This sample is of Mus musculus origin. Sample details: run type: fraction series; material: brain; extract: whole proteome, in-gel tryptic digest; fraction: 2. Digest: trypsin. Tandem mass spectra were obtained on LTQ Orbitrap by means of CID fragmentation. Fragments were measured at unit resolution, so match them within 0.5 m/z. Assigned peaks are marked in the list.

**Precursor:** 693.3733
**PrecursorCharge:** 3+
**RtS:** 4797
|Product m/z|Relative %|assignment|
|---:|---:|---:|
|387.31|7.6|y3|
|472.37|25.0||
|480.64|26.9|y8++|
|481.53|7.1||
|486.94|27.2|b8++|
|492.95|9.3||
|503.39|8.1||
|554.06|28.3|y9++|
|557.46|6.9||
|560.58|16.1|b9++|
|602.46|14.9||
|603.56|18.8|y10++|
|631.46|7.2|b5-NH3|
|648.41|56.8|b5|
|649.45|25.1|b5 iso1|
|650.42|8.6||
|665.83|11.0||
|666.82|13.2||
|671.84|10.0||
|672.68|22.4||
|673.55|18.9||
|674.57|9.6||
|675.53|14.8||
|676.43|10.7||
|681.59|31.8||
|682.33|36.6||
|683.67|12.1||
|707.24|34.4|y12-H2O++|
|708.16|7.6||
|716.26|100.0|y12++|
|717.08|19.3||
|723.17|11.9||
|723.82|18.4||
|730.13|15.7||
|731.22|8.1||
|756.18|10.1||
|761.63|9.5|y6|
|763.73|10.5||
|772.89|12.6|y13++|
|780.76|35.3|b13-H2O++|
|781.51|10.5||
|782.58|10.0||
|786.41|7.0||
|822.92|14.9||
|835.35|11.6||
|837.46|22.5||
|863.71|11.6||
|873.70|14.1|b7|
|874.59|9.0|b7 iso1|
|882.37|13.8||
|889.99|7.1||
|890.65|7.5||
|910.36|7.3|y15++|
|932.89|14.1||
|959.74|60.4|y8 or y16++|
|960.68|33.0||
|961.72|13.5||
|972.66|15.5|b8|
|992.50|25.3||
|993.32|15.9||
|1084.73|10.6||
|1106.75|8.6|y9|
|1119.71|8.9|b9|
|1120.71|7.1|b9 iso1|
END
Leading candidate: C[Carbamidomethyl]VQFLPQVM[Oxidation]PTFLNVIR - fairly high, 90%
Calculated mass: 2077.0853 Da
Precursor error: +6.2 ppm
Share of listed intensity explained: 47%
Cleavages seen: 8 of 16
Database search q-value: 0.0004
Source protein: Serine/threonine-protein kinase mTOR (Mtor, Q9JLN9)
Measured neutral mass: 2077.098 Da
Order not shown by the fragments: C1-V2, Q3-F4, P6-Q7, P10-T11, F12-N14, V15-R17